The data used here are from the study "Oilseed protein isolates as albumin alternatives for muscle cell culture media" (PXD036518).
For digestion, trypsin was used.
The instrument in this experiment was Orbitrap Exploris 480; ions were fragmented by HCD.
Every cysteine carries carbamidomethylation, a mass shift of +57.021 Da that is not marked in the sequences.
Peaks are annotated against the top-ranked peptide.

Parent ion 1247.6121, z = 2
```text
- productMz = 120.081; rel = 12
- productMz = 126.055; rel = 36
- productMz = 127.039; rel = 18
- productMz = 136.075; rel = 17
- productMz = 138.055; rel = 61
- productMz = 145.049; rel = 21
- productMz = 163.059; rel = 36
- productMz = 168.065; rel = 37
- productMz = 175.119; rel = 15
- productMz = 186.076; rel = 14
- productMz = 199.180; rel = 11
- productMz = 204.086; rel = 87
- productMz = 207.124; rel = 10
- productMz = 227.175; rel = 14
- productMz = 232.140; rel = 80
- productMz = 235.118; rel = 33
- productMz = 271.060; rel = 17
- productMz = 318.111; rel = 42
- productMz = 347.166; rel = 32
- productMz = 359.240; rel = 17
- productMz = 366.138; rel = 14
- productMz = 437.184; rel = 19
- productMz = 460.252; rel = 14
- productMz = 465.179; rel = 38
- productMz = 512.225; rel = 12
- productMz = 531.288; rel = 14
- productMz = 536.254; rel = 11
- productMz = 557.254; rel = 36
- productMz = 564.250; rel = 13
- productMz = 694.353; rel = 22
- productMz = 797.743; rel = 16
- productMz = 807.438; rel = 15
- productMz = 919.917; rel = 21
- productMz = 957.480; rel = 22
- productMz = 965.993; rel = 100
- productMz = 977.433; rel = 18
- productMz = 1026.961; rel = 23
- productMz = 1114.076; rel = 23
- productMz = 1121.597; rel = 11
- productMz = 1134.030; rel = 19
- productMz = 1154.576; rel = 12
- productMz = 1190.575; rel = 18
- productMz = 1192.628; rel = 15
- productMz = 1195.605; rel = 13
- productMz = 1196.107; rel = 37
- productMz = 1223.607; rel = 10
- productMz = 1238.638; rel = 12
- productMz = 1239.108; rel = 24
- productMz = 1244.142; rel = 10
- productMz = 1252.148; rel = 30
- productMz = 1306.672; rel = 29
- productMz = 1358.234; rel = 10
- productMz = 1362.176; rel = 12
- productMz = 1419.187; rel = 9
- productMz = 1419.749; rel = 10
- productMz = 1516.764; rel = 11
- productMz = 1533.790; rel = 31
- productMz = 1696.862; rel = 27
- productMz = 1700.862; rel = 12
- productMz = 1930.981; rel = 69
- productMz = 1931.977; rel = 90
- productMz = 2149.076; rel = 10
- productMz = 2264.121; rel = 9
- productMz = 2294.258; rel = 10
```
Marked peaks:
m/z 120.08: F immonium
m/z 136.08: Y immonium
m/z 175.12: y1
m/z 199.18: internal II-28
m/z 207.12: internal PH-28
m/z 227.18: internal II
m/z 232.14: y2
m/z 235.12: internal PH
m/z 318.11: b3
m/z 347.17: y3
m/z 437.18: a4
m/z 460.25: y4
m/z 465.18: b4
m/z 512.23: internal PHYN
m/z 531.29: y5
m/z 536.25: a5
m/z 564.25: b5
m/z 694.35: y6
m/z 807.44: y7
m/z 957.48: y17-17^2
m/z 965.99: y17^2
m/z 1121.60: y10
m/z 1154.58: y20^2
m/z 1192.63: y11
m/z 1239.11: parent-17^2
m/z 1306.67: y12
m/z 1419.75: y13
m/z 1516.76: y14-17
m/z 1533.79: y14
m/z 1696.86: y15
m/z 1930.98: y17
m/z 1931.98: y17 M+1
Peptide call: N(deam)AMFVPHYNLNANSIIYALN(deam)GR (0.90)
PTMs: deamidation on N1 and deamidation on N20
Molecular formula: C112H168N30O33S
Precursor error: -0.6 ppm
Matched intensity: 55%
Backbone bonds with an ion: 17 of 21
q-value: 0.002
Observed mass: 2493.210 Da
Order taken from the database: N1-A2, P6-H7, N13-I15